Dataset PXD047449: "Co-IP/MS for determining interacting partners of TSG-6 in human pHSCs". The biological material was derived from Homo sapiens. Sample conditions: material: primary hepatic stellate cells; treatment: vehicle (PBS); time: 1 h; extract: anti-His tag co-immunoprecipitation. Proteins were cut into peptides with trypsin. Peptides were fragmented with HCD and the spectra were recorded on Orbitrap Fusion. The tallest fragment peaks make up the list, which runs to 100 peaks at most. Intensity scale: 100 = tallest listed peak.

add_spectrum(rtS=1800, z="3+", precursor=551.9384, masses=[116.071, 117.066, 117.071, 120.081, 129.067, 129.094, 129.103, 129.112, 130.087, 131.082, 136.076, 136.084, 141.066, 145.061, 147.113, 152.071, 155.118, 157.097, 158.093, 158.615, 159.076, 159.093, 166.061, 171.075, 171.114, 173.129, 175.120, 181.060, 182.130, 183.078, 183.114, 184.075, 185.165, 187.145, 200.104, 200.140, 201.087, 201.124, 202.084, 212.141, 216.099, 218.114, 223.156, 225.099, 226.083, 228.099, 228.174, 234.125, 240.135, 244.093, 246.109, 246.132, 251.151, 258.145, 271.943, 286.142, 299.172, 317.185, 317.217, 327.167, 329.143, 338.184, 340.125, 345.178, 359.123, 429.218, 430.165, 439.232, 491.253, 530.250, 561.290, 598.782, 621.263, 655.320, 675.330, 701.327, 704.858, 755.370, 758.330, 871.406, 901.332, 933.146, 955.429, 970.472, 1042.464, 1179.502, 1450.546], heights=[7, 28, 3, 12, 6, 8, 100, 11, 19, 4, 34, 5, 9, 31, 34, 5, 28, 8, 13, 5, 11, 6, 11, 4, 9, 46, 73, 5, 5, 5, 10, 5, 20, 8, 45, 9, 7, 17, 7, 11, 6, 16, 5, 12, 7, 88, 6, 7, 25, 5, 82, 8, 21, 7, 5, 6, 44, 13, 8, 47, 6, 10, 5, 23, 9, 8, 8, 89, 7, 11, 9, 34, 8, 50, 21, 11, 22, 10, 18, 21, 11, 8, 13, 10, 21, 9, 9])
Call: SGTVIHSDRFDTYR
ID confidence: 0.99
Molecular formula: C71H108N22O24
Mass error: +1.6 ppm
Bonds covered: 10 of 13
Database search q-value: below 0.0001
Protein: Cell migration-inducing and hyaluronan-binding protein (CEMIP, Q8WUJ3)
Position in protein: 198-211
Organism: Homo sapiens
Order taken from the database: S1-G2, S7-D8, F10-D11
Assigned peaks: 117.066 is a2; 120.081 is Imm-F; 131.082 is int GT-28; 136.076 is Imm-Y; 141.066 is int GT-18; 145.061 is b2; 158.093 is y1-17; 159.076 is int GT; 173.129 is int TV-28; 175.120 is y1; 183.114 is int TV-18; 201.124 is int TV; 218.114 is a3; 223.156 is int IH-28; 225.099 is int HS; 228.099 is b3-18; 240.135 is int GTV-18; 246.109 is b3; 251.151 is int IH; 258.145 is int GTV; 317.185 is a4; 327.167 is b4-18; 338.184 is y2; 340.125 is int HSD; 345.178 is b4; 429.218 is y6^2; 439.232 is y3; 530.250 is y8^2; 598.782 is y9^2; 655.320 is y10^2; 701.327 is y5; 704.858 is y11^2; 755.370 is y12^2; 955.429 is y7-17; 1042.464 is y8-17